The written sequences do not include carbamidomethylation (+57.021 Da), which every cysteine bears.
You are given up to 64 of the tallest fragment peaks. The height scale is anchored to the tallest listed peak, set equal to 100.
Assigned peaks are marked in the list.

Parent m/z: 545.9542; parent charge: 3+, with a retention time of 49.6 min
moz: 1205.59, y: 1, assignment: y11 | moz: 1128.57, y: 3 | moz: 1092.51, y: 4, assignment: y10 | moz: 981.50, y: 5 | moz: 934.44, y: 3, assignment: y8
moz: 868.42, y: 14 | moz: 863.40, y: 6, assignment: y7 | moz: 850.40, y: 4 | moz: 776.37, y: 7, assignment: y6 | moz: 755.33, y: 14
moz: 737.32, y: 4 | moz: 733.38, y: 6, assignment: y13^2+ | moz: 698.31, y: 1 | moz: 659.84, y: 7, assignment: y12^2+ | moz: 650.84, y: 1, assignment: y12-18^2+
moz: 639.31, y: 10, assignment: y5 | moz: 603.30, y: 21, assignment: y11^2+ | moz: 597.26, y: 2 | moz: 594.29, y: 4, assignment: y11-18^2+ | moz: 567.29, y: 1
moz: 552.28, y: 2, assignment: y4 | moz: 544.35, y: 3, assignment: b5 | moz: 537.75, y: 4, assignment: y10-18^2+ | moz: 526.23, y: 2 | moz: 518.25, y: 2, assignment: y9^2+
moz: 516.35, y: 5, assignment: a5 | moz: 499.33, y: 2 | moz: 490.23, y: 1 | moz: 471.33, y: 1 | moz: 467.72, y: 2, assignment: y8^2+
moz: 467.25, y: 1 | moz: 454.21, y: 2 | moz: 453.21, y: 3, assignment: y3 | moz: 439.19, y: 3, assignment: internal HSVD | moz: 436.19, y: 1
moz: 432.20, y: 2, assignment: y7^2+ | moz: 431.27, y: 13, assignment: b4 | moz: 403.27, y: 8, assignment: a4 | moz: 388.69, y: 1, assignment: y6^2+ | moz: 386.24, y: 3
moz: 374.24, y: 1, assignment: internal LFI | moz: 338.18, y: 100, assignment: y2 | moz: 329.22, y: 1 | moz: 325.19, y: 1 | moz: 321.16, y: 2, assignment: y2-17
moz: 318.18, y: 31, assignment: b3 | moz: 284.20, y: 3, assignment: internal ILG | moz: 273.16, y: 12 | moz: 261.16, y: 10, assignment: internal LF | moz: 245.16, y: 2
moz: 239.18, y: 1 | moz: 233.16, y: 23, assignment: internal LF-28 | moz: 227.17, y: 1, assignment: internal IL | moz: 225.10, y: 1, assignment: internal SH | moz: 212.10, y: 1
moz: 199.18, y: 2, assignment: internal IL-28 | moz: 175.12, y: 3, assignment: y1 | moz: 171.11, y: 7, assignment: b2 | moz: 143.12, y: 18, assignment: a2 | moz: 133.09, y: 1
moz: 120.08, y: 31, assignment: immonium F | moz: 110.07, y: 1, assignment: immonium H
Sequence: GLFILGTASHSVDYR
Reliability: 99%
Chemical formula: C74H114N20O22; Calculated monoisotopic mass: 1634.8417 Da; Explained intensity: 81%; Cleavages seen: 13 of 14; Neutral mass: 1634.841 Da

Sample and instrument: In terms of species, the sample is from Homo sapiens. For digestion, trypsin was used. The fragmentation method was HCD.